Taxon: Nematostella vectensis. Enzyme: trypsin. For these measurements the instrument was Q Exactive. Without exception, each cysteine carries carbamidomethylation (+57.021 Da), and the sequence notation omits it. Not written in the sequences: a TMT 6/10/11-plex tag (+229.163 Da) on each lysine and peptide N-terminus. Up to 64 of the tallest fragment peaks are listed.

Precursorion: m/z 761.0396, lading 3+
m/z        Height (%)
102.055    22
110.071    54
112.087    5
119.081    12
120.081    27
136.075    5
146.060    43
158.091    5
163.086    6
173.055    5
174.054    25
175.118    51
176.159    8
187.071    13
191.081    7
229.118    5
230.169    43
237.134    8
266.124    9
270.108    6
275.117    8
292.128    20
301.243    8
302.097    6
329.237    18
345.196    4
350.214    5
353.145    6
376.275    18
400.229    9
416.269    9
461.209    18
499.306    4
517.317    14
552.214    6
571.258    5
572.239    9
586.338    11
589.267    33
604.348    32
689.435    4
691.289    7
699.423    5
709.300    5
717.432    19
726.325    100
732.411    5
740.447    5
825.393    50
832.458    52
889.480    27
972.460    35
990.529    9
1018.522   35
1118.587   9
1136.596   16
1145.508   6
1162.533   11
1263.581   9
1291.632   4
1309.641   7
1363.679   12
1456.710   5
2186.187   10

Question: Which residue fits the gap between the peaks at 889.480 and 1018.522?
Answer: A residue mass of 129.043, that of glutamate (E), matches the observed gap of 129.042.

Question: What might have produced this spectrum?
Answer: VSTSLDGETW[Trp->Kynurenin]FVHQNGDR (prob. 0.90)

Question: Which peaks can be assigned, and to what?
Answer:
immonium E	102.055
immonium H	110.071
immonium R-NH3	112.087
immonium F	120.081
y1-NH3	158.091
internal DG	173.055
y1	175.118
internal GE	187.071
internal LD	229.118
cleaved tag	230.169
internal VH	237.134
internal HQ	266.124
internal TW[Trp->Kynurenin]	292.128
a1	301.243
internal DGE	302.097
b1	329.237
b2	416.269
y4	461.209
b3-H2O	499.306
b3	517.317
y5-H2O	571.258
y5-NH3	572.239
b4-H2O	586.338
y5	589.267
b4	604.348
a5	689.435
b5-H2O	699.423
y6-NH3	709.300
b5	717.432
y6	726.325
y7	825.393
b6	832.458
b7	889.480
y8	972.460
a8	990.529
b8	1018.522
y9-NH3	1145.508
y9	1162.533
y10	1263.581
b10-H2O	1291.632
b10	1309.641
b11	1456.710

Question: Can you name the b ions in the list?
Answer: b1, b2, b3, b4, b5, b6, b7, b8, b10 and b11.

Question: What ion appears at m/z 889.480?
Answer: m/z 889.480 is due to b7, that is, the first 7 residues (VSTSLDG), charge 1+.

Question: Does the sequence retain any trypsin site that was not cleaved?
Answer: Missed sites: 0.